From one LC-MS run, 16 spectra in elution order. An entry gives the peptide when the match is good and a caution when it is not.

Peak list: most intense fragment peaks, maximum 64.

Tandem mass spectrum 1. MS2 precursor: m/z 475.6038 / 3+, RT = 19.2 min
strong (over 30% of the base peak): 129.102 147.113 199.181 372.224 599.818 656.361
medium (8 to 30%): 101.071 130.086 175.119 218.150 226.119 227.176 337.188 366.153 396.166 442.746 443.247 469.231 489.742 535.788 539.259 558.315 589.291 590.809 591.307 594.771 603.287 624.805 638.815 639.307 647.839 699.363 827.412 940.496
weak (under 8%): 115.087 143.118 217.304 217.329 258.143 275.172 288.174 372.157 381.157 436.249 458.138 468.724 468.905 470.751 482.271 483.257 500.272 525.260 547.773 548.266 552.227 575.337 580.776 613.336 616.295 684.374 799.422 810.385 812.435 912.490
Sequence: ILQRSQAQQPQK
Assignment confidence: 99%
Mods: none
Ion assignments: 147.113 y1 | 275.172 y2 | 372.224 y3 | 535.788 y9^2 | 599.818 y10^2 | 656.361 y11^2 | 227.176 b2 | 129.102 y1-H2O | 130.086 y1-NH3 | 258.143 y2-NH3 | 482.271 y4-H2O | 483.257 y4-NH3 | 590.809 y10-H2O^2 | 591.307 y10-NH3^2 | 199.181 a2 | 226.119 internal QP | 101.071 Q immonium

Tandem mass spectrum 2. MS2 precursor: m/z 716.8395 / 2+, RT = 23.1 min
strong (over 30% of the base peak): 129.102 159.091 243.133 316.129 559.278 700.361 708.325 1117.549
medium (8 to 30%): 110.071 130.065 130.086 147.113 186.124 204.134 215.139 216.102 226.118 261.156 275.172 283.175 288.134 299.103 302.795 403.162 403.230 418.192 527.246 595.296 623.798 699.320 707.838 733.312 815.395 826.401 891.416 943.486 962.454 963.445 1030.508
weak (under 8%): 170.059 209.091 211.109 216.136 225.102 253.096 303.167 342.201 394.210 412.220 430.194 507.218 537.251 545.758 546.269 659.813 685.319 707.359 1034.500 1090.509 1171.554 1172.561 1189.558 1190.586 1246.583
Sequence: WESSKDPAEQAGK
Assignment confidence: 99%
Mods: none
Ion assignments: 147.113 y1 | 204.134 y2 | 275.172 y3 | 403.230 y4 | 700.361 y7 | 815.395 y8 | 943.486 y9 | 1030.508 y10 | 1117.549 y11 | 559.278 y11^2 | 1246.583 y12 | 623.798 y12^2 | 316.129 b2 | 403.162 b3 | 733.312 b6 | 129.102 y1-H2O | 130.086 y1-NH3 | 186.124 y2-H2O | 507.218 b9-NH3^2 | 288.134 a2 | 707.838 precursor-H2O^2 | 708.325 precursor-NH3^2 | 216.136 internal SK | 303.167 internal SSK | 412.220 internal KDPA | 418.192 internal SSKD | 159.091 W immonium
Looks chimeric with: LEVQATDREENK (2+, m/z 716.36): 243.133 b2 | 261.156 y2 | 342.201 b3 | 891.416 y7 | 962.454 y8 | 1090.509 y9 | 1171.554 b10

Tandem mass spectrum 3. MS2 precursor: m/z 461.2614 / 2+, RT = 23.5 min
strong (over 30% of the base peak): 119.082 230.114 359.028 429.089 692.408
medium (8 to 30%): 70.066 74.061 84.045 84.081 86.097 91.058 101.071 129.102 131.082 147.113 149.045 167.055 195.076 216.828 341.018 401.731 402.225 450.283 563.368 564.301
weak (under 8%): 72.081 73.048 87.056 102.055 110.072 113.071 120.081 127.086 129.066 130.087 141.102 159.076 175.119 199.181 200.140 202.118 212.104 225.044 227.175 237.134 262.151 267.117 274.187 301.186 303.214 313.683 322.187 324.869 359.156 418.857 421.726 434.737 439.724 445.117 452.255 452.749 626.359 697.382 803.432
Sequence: TQELFRK
Assignment confidence: 99%
Mods: none
Ion assignments: 147.113 y1 | 303.214 y2 | 450.283 y3 | 563.368 y4 | 692.408 y5 | 230.114 b2 | 359.156 b3 | 129.102 y1-H2O | 130.087 y1-NH3 | 401.731 y6-H2O^2 | 402.225 y6-NH3^2 | 212.104 b2-H2O | 74.061 a1 | 202.118 a2 | 452.255 precursor-H2O^2 | 452.749 precursor-NH3^2 | 84.045 E-H2O immonium | 84.081 K-NH3 immonium | 86.097 L/I immonium | 101.071 Q immonium | 102.055 E immonium | 120.081 F immonium

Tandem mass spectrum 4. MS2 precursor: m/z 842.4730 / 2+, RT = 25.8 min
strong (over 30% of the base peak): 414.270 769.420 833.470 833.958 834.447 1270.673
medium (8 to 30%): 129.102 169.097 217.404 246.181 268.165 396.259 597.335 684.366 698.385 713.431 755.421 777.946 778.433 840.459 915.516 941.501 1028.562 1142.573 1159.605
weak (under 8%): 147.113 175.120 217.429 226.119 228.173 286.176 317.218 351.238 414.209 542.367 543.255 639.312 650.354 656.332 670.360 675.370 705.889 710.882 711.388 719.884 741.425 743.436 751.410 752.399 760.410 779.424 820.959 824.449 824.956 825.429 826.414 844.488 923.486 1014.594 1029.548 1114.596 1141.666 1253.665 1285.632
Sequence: EEQRLIATSNKPAVK
Assignment confidence: 99%
Mods: none
Ion assignments: 147.113 y1 | 246.181 y2 | 317.218 y3 | 414.270 y4 | 542.367 y5 | 743.436 y7 | 844.488 y8 | 915.516 y9 | 713.431 y13^2 | 777.946 y14^2 | 543.255 b4 | 656.332 b5 | 769.420 b6 | 840.459 b7 | 941.501 b8 | 1142.573 b10 | 1270.673 b11 | 684.366 b12^2 | 719.884 b13^2 | 129.102 y1-H2O | 228.173 y2-H2O | 396.259 y4-H2O | 639.312 b5-NH3 | 751.410 b6-H2O | 752.399 b6-NH3 | 923.486 b8-H2O | 675.370 b12-H2O^2 | 710.882 b13-H2O^2 | 760.410 b14-H2O^2 | 741.425 a6 | 833.470 precursor-H2O^2 | 833.958 precursor-NH3^2 | 169.097 internal PA | 268.165 internal PAV | 286.176 internal IAT | 414.209 internal EQR | 711.388 b13-H2O^2 iso1

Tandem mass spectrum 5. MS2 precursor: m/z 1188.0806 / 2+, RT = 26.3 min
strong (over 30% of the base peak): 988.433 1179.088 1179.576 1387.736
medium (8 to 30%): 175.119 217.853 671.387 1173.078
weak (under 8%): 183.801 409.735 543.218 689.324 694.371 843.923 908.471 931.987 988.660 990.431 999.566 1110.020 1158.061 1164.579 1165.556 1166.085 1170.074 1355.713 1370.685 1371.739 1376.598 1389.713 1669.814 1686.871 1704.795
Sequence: GSSGGSGAKPSDTASEATRPATLNR
Assignment confidence: 60%
Ion assignments: 175.119 y1 | 671.387 y6 | 999.566 y9 | 1387.736 y13 | 694.371 y13^2 | 843.923 y16^2 | 689.324 b9 | 988.433 b12 | 1376.598 b16 | 1704.795 b19 | 1669.814 y16-NH3 | 543.218 b8-H2O | 1179.088 precursor-H2O^2 | 1179.576 precursor-NH3^2

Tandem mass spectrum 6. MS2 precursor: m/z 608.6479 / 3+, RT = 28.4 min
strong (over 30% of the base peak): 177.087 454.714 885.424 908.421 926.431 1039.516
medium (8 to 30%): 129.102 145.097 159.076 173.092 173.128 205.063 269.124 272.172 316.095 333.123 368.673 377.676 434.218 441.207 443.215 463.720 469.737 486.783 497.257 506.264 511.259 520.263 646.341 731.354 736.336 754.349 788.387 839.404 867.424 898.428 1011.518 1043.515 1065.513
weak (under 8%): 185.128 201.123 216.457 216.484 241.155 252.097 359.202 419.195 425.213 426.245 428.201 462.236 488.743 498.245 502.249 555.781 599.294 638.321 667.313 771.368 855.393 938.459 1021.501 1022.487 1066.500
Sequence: FLERQNYNIPAGHHK
Assignment confidence: 90%
Mods: none
Ion assignments: 646.341 y6 | 1065.513 b8 | 638.321 b10^2 | 839.404 b14^2 | 129.102 y1-H2O | 771.368 b6-NH3
Looks chimeric with: M(+15.99)GQPGPGSMPSR (2+, m/z 609.27): 205.063 b2 | 333.123 b3 | 359.202 y3 | 731.354 y7 | 885.424 y9

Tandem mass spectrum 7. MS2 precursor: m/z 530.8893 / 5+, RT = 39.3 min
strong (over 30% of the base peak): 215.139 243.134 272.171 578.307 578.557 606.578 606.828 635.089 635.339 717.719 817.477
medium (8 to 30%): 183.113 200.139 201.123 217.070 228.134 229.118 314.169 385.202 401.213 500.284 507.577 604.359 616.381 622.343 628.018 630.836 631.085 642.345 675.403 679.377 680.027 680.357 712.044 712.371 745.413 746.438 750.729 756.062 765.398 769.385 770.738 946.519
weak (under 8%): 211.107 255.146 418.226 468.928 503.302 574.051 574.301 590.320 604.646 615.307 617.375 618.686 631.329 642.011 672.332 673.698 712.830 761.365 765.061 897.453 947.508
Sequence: INIPPQRGPRPIREAGEPGDVEPR
Assignment confidence: 90%
Mods: none
Ion assignments: 272.171 y2 | 401.213 y3 | 500.284 y4 | 615.307 y5 | 672.332 y6 | 769.385 y7 | 385.202 y7^2 | 770.738 y21^3 | 228.134 b2 | 628.018 b17^3 | 679.377 b19^3 | 717.719 b20^3 | 255.146 y2-NH3 | 211.107 b2-NH3 | 200.139 a2
Looks chimeric with: LEAAATALATK (2+, m/z 530.31): 243.134 b2 | 314.169 b3 | 675.403 y7 | 746.438 y8 | 817.477 y9 | 946.519 y10

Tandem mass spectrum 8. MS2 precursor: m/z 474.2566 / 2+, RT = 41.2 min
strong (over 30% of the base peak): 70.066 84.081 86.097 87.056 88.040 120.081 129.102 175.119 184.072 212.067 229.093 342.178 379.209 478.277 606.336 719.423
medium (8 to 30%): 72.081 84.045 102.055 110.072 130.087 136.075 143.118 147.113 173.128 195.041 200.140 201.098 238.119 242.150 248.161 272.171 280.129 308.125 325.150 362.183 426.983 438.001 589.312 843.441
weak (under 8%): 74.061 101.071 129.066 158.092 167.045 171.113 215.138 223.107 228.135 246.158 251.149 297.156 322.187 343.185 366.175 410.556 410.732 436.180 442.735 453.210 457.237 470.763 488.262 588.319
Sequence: NNLQVGFR
Assignment confidence: 99%
Mods: none
Ion assignments: 175.119 y1 | 322.187 y2 | 379.209 y3 | 478.277 y4 | 606.336 y5 | 719.423 y6 | 229.093 b2 | 342.178 b3 | 158.092 y1-NH3 | 362.183 y3-NH3 | 589.312 y5-NH3 | 212.067 b2-NH3 | 325.150 b3-NH3 | 453.210 b4-NH3 | 87.056 a1 | 201.098 a2 | 200.140 internal NL-CO | 228.135 internal NL | 242.150 internal LQ | 72.081 V immonium | 84.045 Q-NH3 immonium | 86.097 L/I immonium | 101.071 Q immonium | 120.081 F immonium

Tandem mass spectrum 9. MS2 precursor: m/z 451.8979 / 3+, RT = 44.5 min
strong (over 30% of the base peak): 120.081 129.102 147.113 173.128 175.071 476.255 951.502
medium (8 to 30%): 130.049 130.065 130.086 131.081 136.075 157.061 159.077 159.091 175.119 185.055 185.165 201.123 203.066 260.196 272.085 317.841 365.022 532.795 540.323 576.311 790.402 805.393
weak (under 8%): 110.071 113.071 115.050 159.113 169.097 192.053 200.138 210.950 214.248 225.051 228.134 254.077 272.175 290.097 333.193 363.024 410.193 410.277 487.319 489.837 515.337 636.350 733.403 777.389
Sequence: DSSLPTRTYWK
Assignment confidence: 99%
Mods: none
Ion assignments: 147.113 y1 | 333.193 y2 | 951.502 y7 | 476.255 y7^2 | 532.795 y8^2 | 576.311 y9^2 | 203.066 b2 | 290.097 b3 | 129.102 y1-H2O | 130.086 y1-NH3 | 185.055 b2-H2O | 272.085 b3-H2O | 175.071 a2 | 173.128 internal SL-CO | 201.123 internal SL | 805.393 internal PTRTYW | 136.075 Y immonium | 159.091 W immonium

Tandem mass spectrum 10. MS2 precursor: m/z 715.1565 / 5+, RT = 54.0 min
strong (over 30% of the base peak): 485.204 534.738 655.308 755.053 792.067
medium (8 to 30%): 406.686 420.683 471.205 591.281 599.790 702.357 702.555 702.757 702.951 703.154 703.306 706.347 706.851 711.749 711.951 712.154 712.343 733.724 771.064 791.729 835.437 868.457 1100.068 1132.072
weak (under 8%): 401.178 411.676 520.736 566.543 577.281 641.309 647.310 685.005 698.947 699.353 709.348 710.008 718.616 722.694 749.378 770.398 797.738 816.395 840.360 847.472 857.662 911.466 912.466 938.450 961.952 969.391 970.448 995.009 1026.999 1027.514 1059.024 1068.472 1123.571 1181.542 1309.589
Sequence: REDQSSHEVLQPLLSSSEGRPFRLGTGANM(+15.99)EK
Assignment confidence: 90%
Mods: oxidation on M30
Ion assignments: 647.310 y18^3 | 1026.999 y19^2 | 685.005 y19^3 | 722.694 y20^3 | 1132.072 y21^2 | 755.053 y21^3 | 797.738 y22^3 | 835.437 y23^3 | 868.457 y24^3 | 911.466 y25^3 | 401.178 b3 | 703.306 b6 | 840.360 b7 | 420.683 b7^2 | 969.391 b8 | 485.204 b8^2 | 1068.472 b9 | 534.738 b9^2 | 1181.542 b10 | 591.281 b10^2 | 1309.589 b11 | 655.308 b11^2 | 961.952 y18-NH3^2 | 995.009 y19-CH4SO^2 | 1123.571 y21-NH3^2 | 411.676 b7-H2O^2 | 938.450 b17-H2O^2 | 702.357 precursor-CH4SO^5 | 711.749 precursor-NH3^5 | 702.555 precursor-CH4SO^5 iso1 | 702.757 precursor-CH4SO^5 iso2 | 711.951 precursor-NH3^5 iso1 | 712.154 precursor-NH3^5 iso2

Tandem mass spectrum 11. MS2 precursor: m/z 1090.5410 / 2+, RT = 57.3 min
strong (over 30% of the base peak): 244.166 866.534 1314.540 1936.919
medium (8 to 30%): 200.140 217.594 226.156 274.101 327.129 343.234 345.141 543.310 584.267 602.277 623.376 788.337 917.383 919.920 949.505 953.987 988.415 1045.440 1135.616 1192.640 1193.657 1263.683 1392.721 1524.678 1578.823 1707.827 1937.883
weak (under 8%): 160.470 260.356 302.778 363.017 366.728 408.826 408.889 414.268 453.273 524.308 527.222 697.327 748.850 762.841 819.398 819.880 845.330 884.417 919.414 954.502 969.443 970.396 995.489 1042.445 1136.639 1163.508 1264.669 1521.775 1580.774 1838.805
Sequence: SGEAKEGEEAGPGDPLLEAVPK
Assignment confidence: 99%
Mods: none
Ion assignments: 244.166 y2 | 343.234 y3 | 414.268 y4 | 543.310 y5 | 866.534 y8 | 1135.616 y11 | 1192.640 y12 | 1263.683 y13 | 1392.721 y14 | 1521.775 y15 | 1578.823 y16 | 1707.827 y17 | 953.987 y19^2 | 274.101 b3 | 345.141 b4 | 602.277 b6 | 788.337 b8 | 917.383 b9 | 988.415 b10 | 1045.440 b11 | 1314.540 b14 | 1524.678 b16 | 762.841 b16^2 | 819.398 b17^2 | 919.414 b19^2 | 1936.919 b20 | 226.156 y2-H2O | 327.129 b4-H2O | 584.267 b6-H2O | 970.396 b10-H2O | 200.140 internal AK | 453.273 internal PLLE | 524.308 internal PLLEA | 623.376 internal PLLEAV | 919.920 b19^2 iso1

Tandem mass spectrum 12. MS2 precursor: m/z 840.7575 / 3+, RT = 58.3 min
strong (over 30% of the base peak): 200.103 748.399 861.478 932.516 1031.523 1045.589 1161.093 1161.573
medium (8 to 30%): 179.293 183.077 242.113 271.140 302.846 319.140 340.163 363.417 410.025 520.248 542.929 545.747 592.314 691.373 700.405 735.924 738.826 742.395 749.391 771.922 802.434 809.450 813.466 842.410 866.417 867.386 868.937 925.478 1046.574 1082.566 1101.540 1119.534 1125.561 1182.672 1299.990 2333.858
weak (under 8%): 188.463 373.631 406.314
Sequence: AQASTPDLGHSSWHLALGGGTVTTR
Assignment confidence: 90%
Mods: none
Ion assignments: 691.373 y7 | 748.399 y8 | 861.478 y9 | 932.516 y10 | 1045.589 y11 | 1182.672 y12 | 868.937 y17^2 | 925.478 y18^2 | 1031.523 y20^2 | 1125.561 y22^2 | 1161.093 y23^2 | 200.103 b2 | 271.140 b3 | 183.077 b2-NH3 | 340.163 b4-H2O | 520.248 internal PDLGH

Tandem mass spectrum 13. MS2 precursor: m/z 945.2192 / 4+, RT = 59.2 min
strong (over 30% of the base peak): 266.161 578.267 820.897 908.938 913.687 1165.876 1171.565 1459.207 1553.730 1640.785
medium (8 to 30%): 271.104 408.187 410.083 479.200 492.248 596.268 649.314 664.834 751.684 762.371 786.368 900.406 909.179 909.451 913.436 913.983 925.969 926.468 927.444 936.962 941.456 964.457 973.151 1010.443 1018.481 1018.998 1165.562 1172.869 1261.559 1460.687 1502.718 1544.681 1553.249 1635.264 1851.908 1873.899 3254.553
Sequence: KHPFYTSPALFMANHGQPIPGLISYSHHATGSADK
Assignment confidence: 90%
Mods: none
Ion assignments: 578.267 y6 | 649.314 y7 | 786.368 y8 | 1010.443 y10 | 1640.785 y16 | 820.897 y16^2 | 925.969 y18^2 | 1459.207 y28^2 | 973.151 y28^3 | 1502.718 y29^2 | 1553.249 y30^2 | 1171.565 y33^3 | 266.161 b2 | 964.457 b17^2 | 941.456 b8-NH3 | 408.187 internal PFY | 596.268 internal PFYTS | 926.468 y18^2 iso1

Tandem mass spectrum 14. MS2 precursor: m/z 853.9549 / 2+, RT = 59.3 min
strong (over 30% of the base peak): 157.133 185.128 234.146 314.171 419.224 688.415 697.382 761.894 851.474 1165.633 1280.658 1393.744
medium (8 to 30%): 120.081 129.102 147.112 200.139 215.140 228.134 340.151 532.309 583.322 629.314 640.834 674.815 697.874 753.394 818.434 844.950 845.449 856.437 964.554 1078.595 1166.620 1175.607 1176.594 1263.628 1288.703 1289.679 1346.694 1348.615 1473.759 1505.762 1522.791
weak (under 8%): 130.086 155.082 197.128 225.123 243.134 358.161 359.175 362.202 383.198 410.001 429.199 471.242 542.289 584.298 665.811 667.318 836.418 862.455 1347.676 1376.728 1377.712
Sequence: ALELDSNLYRIGQSK
Assignment confidence: 99%
Mods: none
Ion assignments: 147.112 y1 | 234.146 y2 | 362.202 y3 | 419.224 y4 | 532.309 y5 | 688.415 y6 | 851.474 y7 | 964.554 y8 | 1078.595 y9 | 1165.633 y10 | 583.322 y10^2 | 1280.658 y11 | 640.834 y11^2 | 1393.744 y12 | 697.382 y12^2 | 1522.791 y13 | 761.894 y13^2 | 818.434 y14^2 | 185.128 b2 | 314.171 b3 | 542.289 b5 | 629.314 b6 | 856.437 b8 | 1175.607 b10 | 1288.703 b11 | 1473.759 b13 | 129.102 y1-H2O | 130.086 y1-NH3 | 1263.628 y11-NH3 | 1376.728 y12-NH3 | 1505.762 y13-NH3 | 753.394 y13-NH3^2 | 157.133 a2 | 844.950 precursor-H2O^2 | 845.449 precursor-NH3^2 | 200.139 internal NL-CO | 215.140 internal LE-CO | 225.123 internal LE-H2O | 228.134 internal NL | 243.134 internal LE | 340.151 internal ELD-H2O | 358.161 internal ELD | 471.242 internal LELD

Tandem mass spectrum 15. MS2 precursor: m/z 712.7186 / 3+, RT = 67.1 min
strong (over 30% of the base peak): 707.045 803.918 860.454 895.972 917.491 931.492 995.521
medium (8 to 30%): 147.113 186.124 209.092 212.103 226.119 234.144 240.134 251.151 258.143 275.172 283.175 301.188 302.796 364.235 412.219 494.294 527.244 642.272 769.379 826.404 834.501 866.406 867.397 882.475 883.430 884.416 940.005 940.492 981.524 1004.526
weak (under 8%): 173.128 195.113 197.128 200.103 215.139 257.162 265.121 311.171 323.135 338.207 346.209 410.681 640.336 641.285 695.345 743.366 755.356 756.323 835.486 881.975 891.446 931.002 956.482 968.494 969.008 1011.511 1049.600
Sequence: (-17.03)-QLLEELERQRQAELAAQK
Assignment confidence: 90%
Mods: cyclisation to pyroglutamate on the N-terminus
Ion assignments: 147.113 y1 | 275.172 y2 | 346.209 y3 | 338.207 b3 | 803.918 b13^2 | 860.454 b14^2 | 895.972 b15^2 | 931.492 b16^2 | 995.521 b17^2 | 257.162 y2-H2O | 258.143 y2-NH3 | 197.128 a2 | 707.045 precursor-NH3^3 | 200.103 internal QA

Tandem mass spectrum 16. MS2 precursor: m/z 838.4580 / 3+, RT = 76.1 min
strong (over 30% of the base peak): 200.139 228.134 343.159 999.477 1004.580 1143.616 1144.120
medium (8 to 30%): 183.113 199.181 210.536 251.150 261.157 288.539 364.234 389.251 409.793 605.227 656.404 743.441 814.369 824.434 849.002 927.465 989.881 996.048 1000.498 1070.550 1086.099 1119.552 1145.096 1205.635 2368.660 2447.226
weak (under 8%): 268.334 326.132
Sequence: NIDYPVDLEISRELLSPGIKNK
Assignment confidence: 90%
Mods: none
Ion assignments: 261.157 y2 | 389.251 y3 | 656.404 y6 | 743.441 y7 | 849.002 y15^2 | 1004.580 y18^2 | 1086.099 y19^2 | 1143.616 y20^2 | 228.134 b2 | 343.159 b3 | 996.048 y18-NH3^2 | 326.132 b3-NH3 | 200.139 a2 | 1144.120 y20^2 iso1

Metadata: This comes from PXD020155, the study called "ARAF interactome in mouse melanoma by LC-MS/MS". In terms of species, the sample is from Mus musculus. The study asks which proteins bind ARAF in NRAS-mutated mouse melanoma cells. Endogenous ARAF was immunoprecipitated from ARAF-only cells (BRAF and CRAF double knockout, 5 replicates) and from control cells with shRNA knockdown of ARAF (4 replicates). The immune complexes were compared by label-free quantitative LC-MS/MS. The sample: strain: NRAS-mutated mouse melanoma cells; material: cultured melanoma cells; medium: HAM F-12 with 10% fetal bovine serum; extract: anti-ARAF immunoprecipitation, on-bead tryptic digest. The protease used was trypsin. Fragmentation: HCD; instrument: Q Exactive HF-X.